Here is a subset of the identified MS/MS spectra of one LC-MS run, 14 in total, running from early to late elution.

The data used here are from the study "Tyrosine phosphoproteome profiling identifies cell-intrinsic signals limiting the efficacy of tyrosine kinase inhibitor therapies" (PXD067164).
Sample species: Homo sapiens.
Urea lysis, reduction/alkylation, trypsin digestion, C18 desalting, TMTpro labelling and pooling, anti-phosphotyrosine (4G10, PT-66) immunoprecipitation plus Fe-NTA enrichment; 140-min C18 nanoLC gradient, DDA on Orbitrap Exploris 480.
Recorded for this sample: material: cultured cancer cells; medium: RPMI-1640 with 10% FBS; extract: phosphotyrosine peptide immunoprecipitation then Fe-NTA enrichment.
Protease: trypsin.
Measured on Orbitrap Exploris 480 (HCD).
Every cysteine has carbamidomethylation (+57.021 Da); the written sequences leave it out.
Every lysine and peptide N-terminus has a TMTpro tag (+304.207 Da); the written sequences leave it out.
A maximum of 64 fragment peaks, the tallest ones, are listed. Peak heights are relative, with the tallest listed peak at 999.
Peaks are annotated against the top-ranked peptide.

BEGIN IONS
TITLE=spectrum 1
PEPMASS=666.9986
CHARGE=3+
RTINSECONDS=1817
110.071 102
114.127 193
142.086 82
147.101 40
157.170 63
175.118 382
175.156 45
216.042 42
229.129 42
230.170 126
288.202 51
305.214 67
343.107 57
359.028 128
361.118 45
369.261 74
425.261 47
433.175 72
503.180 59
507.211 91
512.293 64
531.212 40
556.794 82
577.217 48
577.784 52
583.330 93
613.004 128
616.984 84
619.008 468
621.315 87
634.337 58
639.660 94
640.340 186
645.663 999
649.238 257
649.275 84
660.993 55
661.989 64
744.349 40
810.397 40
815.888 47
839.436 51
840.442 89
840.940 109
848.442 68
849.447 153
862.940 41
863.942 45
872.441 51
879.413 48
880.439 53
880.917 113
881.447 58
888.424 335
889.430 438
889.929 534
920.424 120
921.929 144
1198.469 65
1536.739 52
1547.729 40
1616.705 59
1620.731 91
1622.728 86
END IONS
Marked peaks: {"y1+": 175.12, "y2+": 288.20, "y3+": 425.26, "y4+": 512.29, "y5+": 583.33, "b1++": 369.26, "b6++": 744.35, "y9-CH4SO+": 1198.47, "precursor-H3PO4+++": 634.34, "precursor-CH4SO+++": 645.66, "precursor-H2O+++": 660.99, "imm. H": 110.07, "imm. Y(ph)": 216.04, "whole tag": 305.21}
First choice: KCY(ph)EM(ox)ASHLR (confidence 0.90)
Precursor error: +1.3 ppm

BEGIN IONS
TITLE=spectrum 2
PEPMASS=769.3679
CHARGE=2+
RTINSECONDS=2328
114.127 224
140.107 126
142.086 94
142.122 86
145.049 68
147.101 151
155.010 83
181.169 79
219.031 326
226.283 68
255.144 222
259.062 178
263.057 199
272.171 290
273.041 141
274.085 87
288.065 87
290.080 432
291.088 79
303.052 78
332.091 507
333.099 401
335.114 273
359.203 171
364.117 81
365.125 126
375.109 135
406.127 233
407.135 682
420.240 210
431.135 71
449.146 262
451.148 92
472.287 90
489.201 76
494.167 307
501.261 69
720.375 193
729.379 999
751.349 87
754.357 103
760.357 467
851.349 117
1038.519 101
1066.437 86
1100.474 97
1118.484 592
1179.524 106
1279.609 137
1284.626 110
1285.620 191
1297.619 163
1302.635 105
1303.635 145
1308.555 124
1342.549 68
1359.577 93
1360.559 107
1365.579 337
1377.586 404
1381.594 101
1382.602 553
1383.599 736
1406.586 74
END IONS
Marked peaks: {"y2+": 272.17, "y3+": 359.20, "y4+": 472.29, "y9+": 1118.48, "b1+": 420.24, "b4+": 851.35, "b6+": 1066.44, "b7+": 1179.52, "y2-NH3+": 255.14, "y9-H2O+": 1100.47, "precursor-H3PO4++": 720.38, "precursor-H2O++": 760.36}
First choice: DSTY(ph)SQLSPR (confidence 0.99)
Precursor error: +4.3 ppm

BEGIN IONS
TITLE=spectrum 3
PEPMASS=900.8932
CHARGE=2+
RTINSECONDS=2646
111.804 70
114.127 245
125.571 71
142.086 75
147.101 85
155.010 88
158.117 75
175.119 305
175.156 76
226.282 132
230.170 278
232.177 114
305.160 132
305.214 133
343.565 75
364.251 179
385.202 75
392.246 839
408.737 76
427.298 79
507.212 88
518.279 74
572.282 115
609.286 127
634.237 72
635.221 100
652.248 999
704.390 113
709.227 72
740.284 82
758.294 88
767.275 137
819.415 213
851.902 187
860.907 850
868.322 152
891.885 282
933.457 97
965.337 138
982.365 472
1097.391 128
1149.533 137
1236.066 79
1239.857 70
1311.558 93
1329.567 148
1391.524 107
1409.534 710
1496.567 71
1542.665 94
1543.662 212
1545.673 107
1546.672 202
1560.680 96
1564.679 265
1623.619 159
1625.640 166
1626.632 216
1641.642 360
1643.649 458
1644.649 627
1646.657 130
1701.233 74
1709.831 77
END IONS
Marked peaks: {"y1+": 175.12, "y4+": 652.25, "y5+": 767.28, "y6+": 868.32, "y7+": 982.37, "y8+": 1097.39, "y11+": 1409.53, "b1+": 392.25, "b4+": 704.39, "b5+": 819.42, "b6+": 933.46, "b8+": 1149.53, "y2-NH3+": 305.16, "y4-H2O+": 634.24, "y4-NH3+": 635.22, "y7-NH3+": 965.34, "y11-H2O+": 1391.52, "a1+": 364.25, "precursor-H3PO4++": 851.90, "precursor-H2O++": 891.89, "whole tag": 305.21}
First choice: SPSQDNTDSY(ph)FR (confidence 0.99)
Precursor error: +1.7 ppm

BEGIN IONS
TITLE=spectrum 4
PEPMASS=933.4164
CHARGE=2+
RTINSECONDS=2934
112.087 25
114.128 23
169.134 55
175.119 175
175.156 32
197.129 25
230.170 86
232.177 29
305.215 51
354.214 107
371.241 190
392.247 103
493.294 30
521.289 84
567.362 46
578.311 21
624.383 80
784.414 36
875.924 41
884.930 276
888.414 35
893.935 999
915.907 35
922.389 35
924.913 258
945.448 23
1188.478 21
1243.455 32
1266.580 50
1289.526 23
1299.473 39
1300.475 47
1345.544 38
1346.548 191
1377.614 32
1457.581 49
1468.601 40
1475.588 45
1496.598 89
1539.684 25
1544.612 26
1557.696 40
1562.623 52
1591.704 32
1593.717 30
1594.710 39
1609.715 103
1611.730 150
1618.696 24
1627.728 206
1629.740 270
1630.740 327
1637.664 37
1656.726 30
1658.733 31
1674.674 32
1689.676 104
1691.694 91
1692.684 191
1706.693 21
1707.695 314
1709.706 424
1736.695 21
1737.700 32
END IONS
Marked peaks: {"y1+": 175.12, "y3+": 371.24, "y5+": 567.36, "y6+": 624.38, "y7+": 784.41, "y11+": 1345.54, "b1+": 392.25, "b2+": 521.29, "b3+": 578.31, "b5+": 922.39, "b8+": 1299.47, "y3-NH3+": 354.21, "a2+": 493.29, "imm. R-NH3": 112.09, "whole tag": 305.22, "b8+ isotope": 1300.48}
First choice: SEGTY(ph)CCGPVPVR (confidence 0.98)
Precursor error: +0.5 ppm

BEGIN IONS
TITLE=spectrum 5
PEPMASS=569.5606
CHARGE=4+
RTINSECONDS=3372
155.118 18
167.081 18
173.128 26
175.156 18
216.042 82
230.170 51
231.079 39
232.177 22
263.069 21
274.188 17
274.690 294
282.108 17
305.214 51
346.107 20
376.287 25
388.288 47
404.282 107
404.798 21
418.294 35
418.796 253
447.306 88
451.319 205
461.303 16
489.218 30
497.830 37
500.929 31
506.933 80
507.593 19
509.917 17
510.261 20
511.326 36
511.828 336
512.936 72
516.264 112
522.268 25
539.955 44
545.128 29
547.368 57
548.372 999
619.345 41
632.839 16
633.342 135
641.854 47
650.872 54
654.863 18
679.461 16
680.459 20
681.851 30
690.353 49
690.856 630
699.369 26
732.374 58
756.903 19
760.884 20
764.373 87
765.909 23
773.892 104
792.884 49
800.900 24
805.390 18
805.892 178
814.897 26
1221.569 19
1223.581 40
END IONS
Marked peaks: {"y1+": 451.32, "y2+": 548.37, "y2++": 274.69, "b1+": 404.28, "b2++": 418.80, "b3++": 447.31, "b4++": 511.83, "b5++": 633.34, "b6++": 690.86, "b7++": 764.37, "b8++": 814.90, "b6-H2O++": 681.85, "b8-H2O++": 805.89, "a1+": 376.29, "internal DM(ox)": 263.07, "internal GEY(ph)D": 545.13, "imm. Y(ph)": 216.04, "whole tag": 305.21}
First choice: VKGEY(ph)DM(ox)TVPK (confidence 0.99)
Precursor error: -0.9 ppm

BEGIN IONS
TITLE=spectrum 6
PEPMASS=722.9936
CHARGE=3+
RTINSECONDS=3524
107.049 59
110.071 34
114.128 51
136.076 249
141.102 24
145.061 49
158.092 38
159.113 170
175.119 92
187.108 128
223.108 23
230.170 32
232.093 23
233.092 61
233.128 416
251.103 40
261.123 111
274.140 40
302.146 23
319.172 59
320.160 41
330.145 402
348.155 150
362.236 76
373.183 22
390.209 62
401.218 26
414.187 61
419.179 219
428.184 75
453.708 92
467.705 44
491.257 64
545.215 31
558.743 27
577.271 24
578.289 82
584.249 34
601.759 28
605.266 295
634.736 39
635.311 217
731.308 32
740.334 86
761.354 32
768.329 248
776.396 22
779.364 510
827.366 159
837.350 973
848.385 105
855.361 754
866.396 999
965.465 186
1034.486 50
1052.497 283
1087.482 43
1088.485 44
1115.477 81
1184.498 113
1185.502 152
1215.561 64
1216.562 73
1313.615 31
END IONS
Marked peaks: {"y1+": 175.12, "y3+": 319.17, "y4+": 390.21, "y5+": 491.26, "y6+": 578.29, "y7+": 635.31, "y9+": 779.36, "y10+": 866.40, "y11+": 965.47, "y12+": 1052.50, "y13+": 1215.56, "b1+": 362.24, "b2+": 605.27, "b3+": 768.33, "b4+": 855.36, "b6+": 1115.48, "y1-NH3+": 158.09, "y3-NH3+": 302.15, "y4-NH3+": 373.18, "y9-H2O+": 761.35, "y10-H2O+": 848.39, "y12-H2O+": 1034.49, "b4-H2O+": 837.35, "b7-H2O+": 1184.50, "a2+": 577.27, "a3+": 740.33, "a4+": 827.37, "a6+": 1087.48, "internal SG": 145.06, "internal SV-CO": 159.11, "internal SV": 187.11, "internal YS-CO": 223.11, "internal SGS": 232.09, "internal YS-H2O": 233.09, "internal PY-CO": 233.13, "internal YS": 251.10, "internal PY": 261.12, "internal SVS": 274.14, "internal YSP-H2O": 330.15, "internal YSP": 348.16, "imm. Y": 136.08, "a6+ isotope": 1088.49, "b7-H2O+ isotope": 1185.50, "y13+ isotope": 1216.56}
First choice: GY(ph)YSPYSVSGSGSTAGSR (confidence 0.98)
Precursor error: -0.1 ppm

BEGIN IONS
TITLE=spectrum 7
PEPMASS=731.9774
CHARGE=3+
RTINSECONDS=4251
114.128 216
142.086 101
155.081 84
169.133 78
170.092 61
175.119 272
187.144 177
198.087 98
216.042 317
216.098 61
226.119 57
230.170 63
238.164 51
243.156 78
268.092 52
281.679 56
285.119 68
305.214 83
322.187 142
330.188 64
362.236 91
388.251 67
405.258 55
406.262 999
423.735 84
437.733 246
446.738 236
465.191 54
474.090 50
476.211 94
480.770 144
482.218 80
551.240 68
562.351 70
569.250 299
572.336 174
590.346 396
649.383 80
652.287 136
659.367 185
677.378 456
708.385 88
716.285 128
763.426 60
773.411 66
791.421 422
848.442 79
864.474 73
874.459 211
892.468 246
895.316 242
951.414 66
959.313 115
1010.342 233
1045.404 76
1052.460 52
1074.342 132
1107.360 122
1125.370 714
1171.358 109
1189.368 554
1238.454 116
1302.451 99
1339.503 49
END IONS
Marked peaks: {"y1+": 175.12, "y2+": 322.19, "y3+": 482.22, "y4+": 569.25, "y5+": 716.29, "y6+": 959.31, "y7+": 1074.34, "y8+": 1189.37, "y9+": 1302.45, "b1+": 406.26, "b3+": 590.35, "b4+": 677.38, "b5+": 791.42, "b6+": 892.47, "y3-NH3+": 465.19, "y4-H2O+": 551.24, "y5-CH4SO+": 652.29, "y6-CH4SO+": 895.32, "y7-CH4SO+": 1010.34, "y8-CH4SO+": 1125.37, "y8-H2O+": 1171.36, "y9-CH4SO+": 1238.45, "y10-CH4SO+": 1339.50, "b3-H2O+": 572.34, "b4-H2O+": 659.37, "b5-H2O+": 773.41, "b6-H2O+": 874.46, "a3+": 562.35, "a4+": 649.38, "a5+": 763.43, "a6+": 864.47, "internal NT-H2O": 198.09, "internal NT": 216.10, "internal DDY(ph)": 474.09, "imm. Y(ph)": 216.04, "whole tag": 305.21}
First choice: TPSSNTLDDY(ph)M(ox)SCFR (confidence 0.99)
Precursor error: +1.1 ppm

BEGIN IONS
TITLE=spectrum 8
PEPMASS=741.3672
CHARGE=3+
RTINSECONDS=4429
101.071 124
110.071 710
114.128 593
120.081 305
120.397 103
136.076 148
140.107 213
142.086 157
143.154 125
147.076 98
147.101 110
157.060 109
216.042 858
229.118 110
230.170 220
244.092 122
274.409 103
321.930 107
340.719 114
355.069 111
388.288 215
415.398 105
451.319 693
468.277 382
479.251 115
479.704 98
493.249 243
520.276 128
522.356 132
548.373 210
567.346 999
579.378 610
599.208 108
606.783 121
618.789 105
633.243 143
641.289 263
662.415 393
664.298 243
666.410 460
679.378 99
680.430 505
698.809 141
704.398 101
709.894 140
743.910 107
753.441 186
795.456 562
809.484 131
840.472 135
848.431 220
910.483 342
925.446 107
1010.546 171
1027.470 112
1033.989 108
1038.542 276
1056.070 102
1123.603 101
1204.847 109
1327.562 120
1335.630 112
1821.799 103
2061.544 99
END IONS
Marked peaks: {"y1+": 451.32, "y2+": 522.36, "y3+": 579.38, "y4+": 666.41, "y5+": 753.44, "y6+": 840.47, "b1+": 468.28, "b2+": 567.35, "b3+": 680.43, "b4+": 795.46, "b5+": 910.48, "b6+": 1038.54, "b3-H2O+": 662.42, "a6+": 1010.55, "internal LD": 229.12, "internal DQ": 244.09, "imm. Q": 101.07, "imm. Y": 136.08, "imm. Y(ph)": 216.04}
First choice: YVLDDQY(ph)TSSSGAK (confidence 0.98)
Precursor error: -0.1 ppm

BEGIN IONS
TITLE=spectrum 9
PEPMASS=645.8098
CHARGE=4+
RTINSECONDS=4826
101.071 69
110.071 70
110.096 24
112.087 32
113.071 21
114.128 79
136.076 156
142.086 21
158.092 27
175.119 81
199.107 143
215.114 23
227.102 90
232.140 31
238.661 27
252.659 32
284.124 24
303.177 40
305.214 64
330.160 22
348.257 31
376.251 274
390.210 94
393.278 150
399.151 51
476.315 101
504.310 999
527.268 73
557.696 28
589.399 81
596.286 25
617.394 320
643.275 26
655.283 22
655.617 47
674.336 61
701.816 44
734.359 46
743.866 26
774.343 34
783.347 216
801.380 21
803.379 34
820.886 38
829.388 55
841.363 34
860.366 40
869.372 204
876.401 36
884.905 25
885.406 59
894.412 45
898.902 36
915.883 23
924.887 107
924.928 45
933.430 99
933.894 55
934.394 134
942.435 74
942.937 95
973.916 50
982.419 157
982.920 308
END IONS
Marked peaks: {"y1+": 175.12, "y2+": 232.14, "y3+": 303.18, "y4+": 390.21, "y5+": 527.27, "y6+": 674.34, "y7+": 803.38, "y11++": 701.82, "y12++": 783.35, "y14++": 869.37, "y15++": 933.89, "y16++": 982.42, "y16+++": 655.28, "b1+": 376.25, "b2+": 504.31, "b3+": 617.39, "y1-NH3+": 158.09, "y2-NH3+": 215.11, "y10-H3PO4++": 596.29, "y12-H3PO4++": 734.36, "y12-H2O++": 774.34, "y14-H2O++": 860.37, "y15-H3PO4++": 884.91, "y15-H2O++": 924.89, "y16-H3PO4++": 933.43, "y16-NH3++": 973.92, "a1+": 348.26, "a2+": 476.32, "a3+": 589.40, "internal PE-CO": 199.11, "internal PE": 227.10, "internal PEG": 284.12, "internal PEGD": 399.15, "imm. Q": 101.07, "imm. H": 110.07, "imm. R-NH3": 112.09, "imm. Y": 136.08, "whole tag": 305.21, "y16+++ isotope": 655.62, "y16++ isotope": 982.92}
First choice: AQIPEGDYLS(ph)YREFHSAGR (confidence 0.95); AQIPEGDYLSY(ph)REFHSAGR (confidence 0.05)
Same sequence; the site is what is uncertain.
Precursor error: -1.1 ppm

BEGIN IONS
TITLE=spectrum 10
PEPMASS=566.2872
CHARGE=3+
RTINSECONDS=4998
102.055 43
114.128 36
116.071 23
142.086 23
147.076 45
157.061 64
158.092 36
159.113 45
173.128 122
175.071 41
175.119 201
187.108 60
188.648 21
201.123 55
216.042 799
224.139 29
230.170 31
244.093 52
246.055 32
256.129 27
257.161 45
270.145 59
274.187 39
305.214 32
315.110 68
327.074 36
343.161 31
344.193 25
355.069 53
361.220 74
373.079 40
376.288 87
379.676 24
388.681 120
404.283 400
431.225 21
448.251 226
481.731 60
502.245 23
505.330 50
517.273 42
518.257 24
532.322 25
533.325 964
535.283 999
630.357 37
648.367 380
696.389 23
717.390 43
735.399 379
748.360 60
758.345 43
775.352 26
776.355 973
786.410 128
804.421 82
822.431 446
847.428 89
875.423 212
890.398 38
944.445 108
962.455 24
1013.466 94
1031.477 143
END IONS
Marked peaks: {"y1+": 175.12, "y2+": 274.19, "y3+": 361.22, "y4+": 448.25, "y5+": 535.28, "y6+": 648.37, "y7+": 735.40, "y8+": 822.43, "b1+": 404.28, "b2+": 533.33, "b3+": 776.36, "b4+": 875.42, "b5+": 962.46, "y1-NH3+": 158.09, "y2-NH3+": 257.16, "y3-NH3+": 344.19, "y4-NH3+": 431.23, "y5-H2O+": 517.27, "y5-NH3+": 518.26, "y6-H2O+": 630.36, "y7-H2O+": 717.39, "y8-H2O+": 804.42, "b3-H2O+": 758.35, "b5-H2O+": 944.45, "b6-H2O+": 1031.48, "a1+": 376.29, "a2+": 505.33, "a3+": 748.36, "a4+": 847.43, "internal SS-CO": 147.08, "internal SS-H2O": 157.06, "internal VS-CO": 159.11, "internal SL-CO": 173.13, "internal SS": 175.07, "internal VS": 187.11, "internal SL": 201.12, "internal EY(ph)-H2O": 355.07, "internal EY(ph)": 373.08, "imm. E": 102.06, "imm. Y(ph)": 216.04, "whole tag": 305.21}
First choice: VEY(ph)VSSLSSSVR (confidence 0.99)
Precursor error: -0.4 ppm

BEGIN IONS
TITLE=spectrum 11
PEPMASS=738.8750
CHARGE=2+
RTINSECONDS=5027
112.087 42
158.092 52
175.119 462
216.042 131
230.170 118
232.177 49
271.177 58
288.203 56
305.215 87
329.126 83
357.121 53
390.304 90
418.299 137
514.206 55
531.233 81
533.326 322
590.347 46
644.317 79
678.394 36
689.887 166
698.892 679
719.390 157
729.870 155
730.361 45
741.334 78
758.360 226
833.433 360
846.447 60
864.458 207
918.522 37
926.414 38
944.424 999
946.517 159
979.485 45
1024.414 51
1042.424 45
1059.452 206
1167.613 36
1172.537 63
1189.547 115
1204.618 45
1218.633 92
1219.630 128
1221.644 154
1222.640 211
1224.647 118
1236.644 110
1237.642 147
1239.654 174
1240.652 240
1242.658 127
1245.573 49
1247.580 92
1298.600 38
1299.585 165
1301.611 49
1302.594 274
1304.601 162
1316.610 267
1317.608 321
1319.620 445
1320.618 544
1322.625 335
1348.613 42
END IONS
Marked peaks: {"y1+": 175.12, "y2+": 288.20, "y3+": 531.23, "y4+": 644.32, "y5+": 758.36, "y7+": 944.42, "y8+": 1059.45, "b1+": 418.30, "b2+": 533.33, "b3+": 590.35, "b4+": 719.39, "b5+": 833.43, "b6+": 946.52, "b7+": 1189.55, "y1-NH3+": 158.09, "y2-NH3+": 271.18, "y3-NH3+": 514.21, "y5-NH3+": 741.33, "y7-H2O+": 926.41, "y8-NH3+": 1042.42, "a1+": 390.30, "a6+": 918.52, "precursor-H3PO4++": 689.89, "precursor-H2O++": 729.87, "precursor-NH3++": 730.36, "internal IY(ph)-CO": 329.13, "internal IY(ph)": 357.12, "imm. R-NH3": 112.09, "imm. Y(ph)": 216.04, "whole tag": 305.22}
First choice: LDGENIY(ph)IR (confidence 0.99)
Precursor error: +0.6 ppm

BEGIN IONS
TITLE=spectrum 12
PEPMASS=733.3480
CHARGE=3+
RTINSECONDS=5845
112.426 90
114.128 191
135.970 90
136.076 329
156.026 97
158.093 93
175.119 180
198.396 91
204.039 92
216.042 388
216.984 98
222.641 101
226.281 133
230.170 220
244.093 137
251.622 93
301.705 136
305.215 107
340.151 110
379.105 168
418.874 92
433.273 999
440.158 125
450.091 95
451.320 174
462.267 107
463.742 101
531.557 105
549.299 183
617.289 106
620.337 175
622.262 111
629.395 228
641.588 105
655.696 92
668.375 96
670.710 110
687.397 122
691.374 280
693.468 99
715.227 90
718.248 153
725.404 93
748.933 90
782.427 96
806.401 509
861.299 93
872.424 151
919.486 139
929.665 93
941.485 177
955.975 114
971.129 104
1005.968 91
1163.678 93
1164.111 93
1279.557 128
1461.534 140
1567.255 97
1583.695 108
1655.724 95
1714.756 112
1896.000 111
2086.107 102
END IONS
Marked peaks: {"y1+": 175.12, "y4+": 462.27, "y5+": 549.30, "y6+": 620.34, "y7+": 691.37, "y8+": 806.40, "y9+": 919.49, "b1+": 433.27, "b3+": 629.40, "b4+": 872.42, "b7+": 1279.56, "y1-NH3+": 158.09, "internal PVY(ph)": 440.16, "internal PVY(ph)YD": 718.25, "imm. Y": 136.08, "imm. Y(ph)": 216.04, "whole tag": 305.22}
First choice: QPVY(ph)YDELDAASSSLR (confidence 0.95)
Precursor error: -2.0 ppm

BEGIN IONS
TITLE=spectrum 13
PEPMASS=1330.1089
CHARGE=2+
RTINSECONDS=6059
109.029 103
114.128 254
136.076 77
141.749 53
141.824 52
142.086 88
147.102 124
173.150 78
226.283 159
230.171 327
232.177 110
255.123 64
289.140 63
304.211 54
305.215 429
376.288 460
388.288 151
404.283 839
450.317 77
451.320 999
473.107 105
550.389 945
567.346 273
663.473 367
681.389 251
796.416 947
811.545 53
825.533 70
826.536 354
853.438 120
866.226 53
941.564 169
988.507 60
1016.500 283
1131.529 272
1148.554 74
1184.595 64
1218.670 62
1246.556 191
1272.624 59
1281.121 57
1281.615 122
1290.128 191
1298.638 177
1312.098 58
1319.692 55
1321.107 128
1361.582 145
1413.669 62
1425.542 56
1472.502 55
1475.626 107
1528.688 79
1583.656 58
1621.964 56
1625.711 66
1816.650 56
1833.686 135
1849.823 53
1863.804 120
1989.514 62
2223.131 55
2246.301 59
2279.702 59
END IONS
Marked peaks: {"y1+": 451.32, "y2+": 550.39, "y3+": 663.47, "y4+": 826.54, "y5+": 941.56, "y6+": 1184.60, "y7+": 1298.64, "y8+": 1413.67, "y9+": 1528.69, "y12+": 1863.80, "b1+": 404.28, "b2+": 567.35, "b3+": 681.39, "b4+": 796.42, "b5+": 853.44, "b6+": 1016.50, "b7+": 1131.53, "b8+": 1246.56, "b9+": 1361.58, "b10+": 1475.63, "b12+": 1833.69, "y7-NH3+": 1281.62, "y10-H2O+": 1625.71, "b12-NH3+": 1816.65, "a1+": 376.29, "a6+": 988.51, "precursor-H3PO4++": 1281.12, "precursor-H2O++": 1321.11, "internal DNY(ph)": 473.11, "imm. Y": 136.08, "whole tag": 305.22}
First choice: VYNDGYDDDNY(ph)DYIVK (confidence 0.99)
Precursor error: +0.3 ppm

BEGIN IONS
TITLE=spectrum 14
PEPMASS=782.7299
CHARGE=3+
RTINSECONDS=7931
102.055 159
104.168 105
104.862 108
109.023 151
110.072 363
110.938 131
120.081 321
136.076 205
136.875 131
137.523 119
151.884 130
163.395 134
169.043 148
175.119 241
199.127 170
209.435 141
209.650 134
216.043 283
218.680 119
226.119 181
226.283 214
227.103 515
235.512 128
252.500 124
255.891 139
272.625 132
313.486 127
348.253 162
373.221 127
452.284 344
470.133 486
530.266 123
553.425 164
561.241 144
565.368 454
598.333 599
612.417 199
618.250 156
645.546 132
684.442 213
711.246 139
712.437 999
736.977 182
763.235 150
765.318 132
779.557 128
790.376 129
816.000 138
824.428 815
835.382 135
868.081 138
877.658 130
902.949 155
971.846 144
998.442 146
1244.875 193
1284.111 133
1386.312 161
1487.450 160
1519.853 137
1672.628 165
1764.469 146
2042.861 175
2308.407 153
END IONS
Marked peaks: {"y1+": 175.12, "y3+": 373.22, "y5+": 598.33, "y7+": 824.43, "b1+": 452.28, "b2+": 565.37, "b3+": 712.44, "a3+": 684.44, "internal PEY(ph)": 470.13, "imm. E": 102.06, "imm. F": 120.08, "imm. Y": 136.08, "imm. Y(ph)": 216.04}
First choice: FLFPEY(ph)ILDPEPQPTR (confidence 0.90)
Precursor error: +0.4 ppm